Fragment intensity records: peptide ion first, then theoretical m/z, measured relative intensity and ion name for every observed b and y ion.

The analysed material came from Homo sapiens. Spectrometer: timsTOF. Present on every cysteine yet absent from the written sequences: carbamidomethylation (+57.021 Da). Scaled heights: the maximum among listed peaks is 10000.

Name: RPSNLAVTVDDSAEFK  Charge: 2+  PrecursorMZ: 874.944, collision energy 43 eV
(423.224 5239) = y3, (494.261 8667) = y4, (581.293 2380) = y5
(738.426 9238) = b7, (839.473 10000) = b8

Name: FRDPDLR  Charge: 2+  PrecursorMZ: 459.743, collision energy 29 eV
(288.203 4495) = y2, (304.177 1968) = b2, (419.204 4043) = b3
(500.283 5161) = y4, (615.310 2234) = y5, (631.283 10000) = b5
(744.367 1304) = b6, (771.411 2632) = y6

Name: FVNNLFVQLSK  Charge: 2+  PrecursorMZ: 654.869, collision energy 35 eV
(347.229 5391) = y3, (361.187 10000) = b3, (574.356 8726) = y5
(588.314 3530) = b5, (721.424 8433) = y6, (834.451 6470) = b7
(834.508 4902) = y7, (1062.594 2157) = y9

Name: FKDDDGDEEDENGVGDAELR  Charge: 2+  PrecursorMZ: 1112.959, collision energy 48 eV
(506.225 4482) = b4, (603.310 6323) = y5, (621.251 1149) = b5
(660.331 7124) = y6, (759.400 10000) = y7, (793.300 2988) = b7
(816.421 5630) = y8

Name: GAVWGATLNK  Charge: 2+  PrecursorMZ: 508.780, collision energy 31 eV
(228.134 682) = b3, (261.156 1866) = y2, (374.240 3281) = y3
(414.214 528) = b4, (471.235 1081) = b5, (475.287 1416) = y4
(542.272 579) = b6, (546.325 2072) = y5, (603.346 10000) = y6
(643.320 1609) = b7, (789.425 3257) = y7, (888.494 1312) = y8

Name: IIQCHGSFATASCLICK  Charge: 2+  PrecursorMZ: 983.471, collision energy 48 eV
(355.234 5137) = b3, (533.312 5229) = y4, (693.342 5503) = y5
(709.345 4495) = b6, (780.374 3486) = y6, (796.377 7158) = b7
(1023.496 2018) = y9, (1273.599 10000) = b12

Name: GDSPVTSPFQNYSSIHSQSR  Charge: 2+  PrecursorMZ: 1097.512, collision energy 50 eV
(262.151 5259) = y2, (456.209 2532) = b5, (557.257 6431) = b6
(614.300 4675) = y5, (644.289 10000) = b7, (727.385 3831) = y6
(814.417 4155) = y7, (901.449 3311) = y8, (1064.512 2727) = y9
(1178.555 3960) = y10, (1306.613 3311) = y11, (1550.735 1624) = y13

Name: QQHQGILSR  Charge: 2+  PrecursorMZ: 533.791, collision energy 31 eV
(375.235 4963) = y3, (394.183 5181) = b3, (488.319 5254) = y4
(545.341 10000) = y5, (673.399 4160) = y6, (692.347 657) = b6
(810.458 7520) = y7, (892.464 2847) = b8, (938.517 1752) = y8

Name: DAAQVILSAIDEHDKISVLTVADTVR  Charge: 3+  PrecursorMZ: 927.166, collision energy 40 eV
(258.108 5654) = b3, (274.187 7280) = y2, (375.235 1087) = y3
(485.235 9893) = b5, (490.262 4565) = y4, (761.415 2283) = y7
(798.436 5762) = b8, (874.499 4673) = y8, (1035.047 6958) = y19 2+
(1060.565 10000) = b20 2+, (1060.600 2717) = y10, (1091.589 5542) = y20 2+
(1148.131 8911) = y21 2+, (1301.779 7500) = y12

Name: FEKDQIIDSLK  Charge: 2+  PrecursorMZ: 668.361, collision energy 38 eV
(260.197 6289) = y2, (405.213 3953) = b3, (462.256 5244) = y4
(520.240 2742) = b4, (575.340 8872) = y5, (648.299 10000) = b5
(688.424 4919) = y6, (761.383 726) = b6, (816.483 6128) = y7
(931.509 1854) = y8, (1059.604 6694) = y9, (1188.647 3628) = y10

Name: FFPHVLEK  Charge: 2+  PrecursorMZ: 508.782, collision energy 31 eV
(389.239 6382) = y3, (392.197 5952) = b3, (488.308 3047) = y4
(529.256 2856) = b4, (625.367 6475) = y5, (628.324 1000) = b5
(722.420 10000) = y6, (741.408 1857) = b6, (869.488 3999) = y7

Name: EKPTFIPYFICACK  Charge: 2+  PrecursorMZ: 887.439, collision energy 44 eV
(258.145 5894) = b2, (355.198 7578) = b3, (378.181 2632) = y3
(538.211 2842) = y4, (603.314 9263) = b5, (651.295 4841) = y5
(716.398 9370) = b6, (798.364 3157) = y6, (976.514 6738) = b8
(1058.480 10000) = y8, (1171.564 3684) = y9, (1236.666 6104) = b10
(1318.632 3157) = y10, (1396.697 4841) = b11, (1516.733 6313) = y12

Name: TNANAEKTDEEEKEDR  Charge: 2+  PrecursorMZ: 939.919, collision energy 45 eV
(287.135 10000) = b3, (290.146 4946) = y2, (419.188 8818) = y3
(472.215 6987) = b5, (547.283 2043) = y4, (601.258 4409) = b6
(676.326 5269) = y5, (934.411 6665) = y7, (945.427 968) = b9
(1049.438 5913) = y8, (1150.486 2473) = y9, (1203.512 7852) = b11
(1478.661 1075) = y12

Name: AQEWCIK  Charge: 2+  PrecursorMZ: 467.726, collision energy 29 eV
(260.197 3923) = y2, (420.228 10000) = y3, (606.307 5947) = y4
(735.349 8735) = y5, (788.340 7026) = b6, (863.408 3418) = y6